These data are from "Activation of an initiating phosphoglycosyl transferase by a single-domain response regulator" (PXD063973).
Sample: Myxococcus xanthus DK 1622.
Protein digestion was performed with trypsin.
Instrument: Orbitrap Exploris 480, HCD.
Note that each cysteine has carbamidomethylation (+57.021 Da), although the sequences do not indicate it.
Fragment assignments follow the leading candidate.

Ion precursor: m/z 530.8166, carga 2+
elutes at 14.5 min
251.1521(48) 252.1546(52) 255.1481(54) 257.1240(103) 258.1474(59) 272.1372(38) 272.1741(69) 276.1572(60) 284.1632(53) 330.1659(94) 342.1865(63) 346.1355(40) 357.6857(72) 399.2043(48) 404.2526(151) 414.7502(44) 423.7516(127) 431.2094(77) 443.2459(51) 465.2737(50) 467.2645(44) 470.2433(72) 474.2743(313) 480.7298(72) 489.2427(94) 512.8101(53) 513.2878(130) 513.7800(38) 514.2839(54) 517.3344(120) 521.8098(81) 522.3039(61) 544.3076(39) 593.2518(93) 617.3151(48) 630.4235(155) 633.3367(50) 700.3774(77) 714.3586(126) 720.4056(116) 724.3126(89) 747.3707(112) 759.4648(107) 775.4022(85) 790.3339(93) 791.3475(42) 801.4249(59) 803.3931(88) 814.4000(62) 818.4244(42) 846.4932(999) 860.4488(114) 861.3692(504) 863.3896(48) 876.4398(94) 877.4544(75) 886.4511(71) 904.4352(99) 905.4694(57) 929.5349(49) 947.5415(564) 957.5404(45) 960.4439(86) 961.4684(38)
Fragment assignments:
* 276.1572 = y2 +EK
* 404.2526 = y3 +K
* 517.3344 = y4 +L
* 630.4235 = y5 +L
* 759.4648 = y6 +E
* 846.4932 = y7 +S
* 423.7516 = y7^2
* 947.5415 = y8 +T
* 474.2743 = y8^2
* 431.2094 = b4
* 544.3076 = b5 +L
* 258.1474 = y2-H2O
* 414.7502 = y7-H2O^2
* 929.5349 = y8-H2O
* 465.2737 = y8-H2O^2
* 284.1632 = b3-H2O
* 521.8098 = precursor-H2O^2
* 522.3039 = precursor-NH3^2
* 330.1659 = internal SEL
Proposed peptides:
- ITSELLKEK, 0.99
Modifications: none; Molecular formula: C47H85N11O16; Monoisotopic mass: 1059.6176 Da; Share of listed intensity explained: 47%; Bonds covered: 7 of 8; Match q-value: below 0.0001; Source protein: Uncharacterized AAA domain-containing protein ycf46 (MXAN_5695, Q1D0J0); Taxon: Myxococcus xanthus